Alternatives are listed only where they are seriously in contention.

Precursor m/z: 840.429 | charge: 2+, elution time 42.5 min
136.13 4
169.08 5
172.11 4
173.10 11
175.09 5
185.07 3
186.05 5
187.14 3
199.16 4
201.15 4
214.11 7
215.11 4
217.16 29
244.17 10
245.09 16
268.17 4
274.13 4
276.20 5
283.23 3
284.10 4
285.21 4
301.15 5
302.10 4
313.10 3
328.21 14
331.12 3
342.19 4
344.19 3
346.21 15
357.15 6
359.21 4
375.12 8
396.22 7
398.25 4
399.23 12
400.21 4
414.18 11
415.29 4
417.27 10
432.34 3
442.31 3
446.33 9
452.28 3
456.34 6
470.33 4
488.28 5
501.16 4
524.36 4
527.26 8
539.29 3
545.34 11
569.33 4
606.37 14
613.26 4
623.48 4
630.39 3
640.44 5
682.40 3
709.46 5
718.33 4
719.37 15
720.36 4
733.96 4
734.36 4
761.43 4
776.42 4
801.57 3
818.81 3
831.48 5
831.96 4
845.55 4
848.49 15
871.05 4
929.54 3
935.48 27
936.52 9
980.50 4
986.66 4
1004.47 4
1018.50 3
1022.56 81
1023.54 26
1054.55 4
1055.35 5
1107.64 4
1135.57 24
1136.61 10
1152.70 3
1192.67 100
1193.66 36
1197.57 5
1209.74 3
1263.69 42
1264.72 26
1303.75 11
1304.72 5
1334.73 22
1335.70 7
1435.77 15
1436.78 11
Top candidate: MITAAGLSSEIC[Carbamidomethyl]GLTR, secure
Modifications: carbamidomethylation on C12
Molecular formula: C69H122N20O24S2
Theoretical neutral mass: 1678.8382 Da
Intensity explained: 69%
Cleavages seen: 13 of 15
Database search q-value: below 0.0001
Organism: Nitrosopumilus maritimus
Observed mass: 1678.843 Da
What each peak is: 175.09 [y1], 276.20 [y2], 446.33 [y4], 606.37 [y5], 719.37 [y6], 848.49 [y7], 935.48 [y8], 1022.56 [y9], 1135.57 [y10], 1192.67 [y11], 1263.69 [y12], 1334.73 [y13], 1435.77 [y14], 245.09 [b2], 346.21 [b3], 417.27 [b4], 488.28 [b5], 545.34 [b6], 1004.47 [y9-H2O], 328.21 [b3-H2O], 399.23 [b4-H2O], 470.33 [b5-H2O], 527.26 [b6-H2O], 640.44 [b7-H2O], 217.16 [a2], 630.39 [a7], 400.21 [b4-H2O iso1], 720.36 [y6 iso1], 936.52 [y8 iso1], 1023.54 [y9 iso1], 1136.61 [y10 iso1], 1193.66 [y11 iso1], 1264.72 [y12 iso1], 1335.70 [y13 iso1], 1436.78 [y14 iso1]

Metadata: The sample is from Nitrosopumilus maritimus SCM1. The sample: strain: SCM1; material: whole cells; medium: trace metal clean medium with 1 mM ammonia. Digestion of the proteins employed trypsin. Note that the instrument was Orbitrap Fusion. MS2 resolution: low (0.5 m/z tolerance).